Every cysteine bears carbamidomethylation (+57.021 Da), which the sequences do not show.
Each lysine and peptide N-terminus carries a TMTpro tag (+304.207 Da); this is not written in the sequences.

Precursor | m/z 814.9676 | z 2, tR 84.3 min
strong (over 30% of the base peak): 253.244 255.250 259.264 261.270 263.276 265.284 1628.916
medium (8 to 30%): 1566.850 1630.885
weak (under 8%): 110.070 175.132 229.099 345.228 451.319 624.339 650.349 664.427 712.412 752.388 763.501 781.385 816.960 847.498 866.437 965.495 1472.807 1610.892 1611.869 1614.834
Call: GFDQNVNVK, probability 80%
Precursor neutral mass: 1627.921 Da
Ions assigned: {"y1": 451.319, "b3": 624.339, "y3": 664.427, "b4": 752.388, "y4": 763.501, "b5": 866.437, "b6": 965.495, "prec": 1628.916}

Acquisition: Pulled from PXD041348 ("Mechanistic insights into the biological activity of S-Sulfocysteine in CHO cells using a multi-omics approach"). The sample was obtained from Cricetulus griseus. Conditions of this sample: run type: fraction series; strain: CHO-K1 GS; material: cells; extract: tryptic peptides, high pH reversed-phase fraction; fraction: fraction 3. The peptides result from digestion with trypsin. The instrument was timsTOF Pro.